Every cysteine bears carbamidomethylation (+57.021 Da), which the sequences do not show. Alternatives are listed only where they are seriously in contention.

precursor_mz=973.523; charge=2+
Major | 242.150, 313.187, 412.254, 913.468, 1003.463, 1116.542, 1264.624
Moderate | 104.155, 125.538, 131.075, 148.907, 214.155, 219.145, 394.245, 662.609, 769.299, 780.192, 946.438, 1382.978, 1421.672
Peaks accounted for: y9 (946.44), y10 +G (1003.46), y11 +L (1116.54), y14 +SAF (1421.67), b2 +QI (242.15), b3 +A (313.19), b4 +V (412.25), b4-H2O (394.25), a2 (214.16)
Plausible peptides:
  QIAVLSAFLGPDQSATEAK (prob. 90%)
Mods: none
Chemical formula: C86H140N22O29
Calculated mass: 1945.0157 Da
Matched intensity: 57%
From protein: Plant heme peroxidase family profile domain-containing protein (LOC112273502, A0A2K1L8N1)
Residues: 280-298
Measured neutral mass: 1945.031 Da
Order not fixed by the main ion series: Q1-I2, S6-F8, P11-K19

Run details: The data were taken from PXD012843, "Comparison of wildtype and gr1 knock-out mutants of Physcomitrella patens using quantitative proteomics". organism=Physcomitrium patens. Sample details: material: protonema; treatment: low light; mixed genotypes: wild type background (plastid roGFP2 sensor line) and gr1 knockout. The digest was prepared with trypsin. Instrument: Q Exactive, HCD.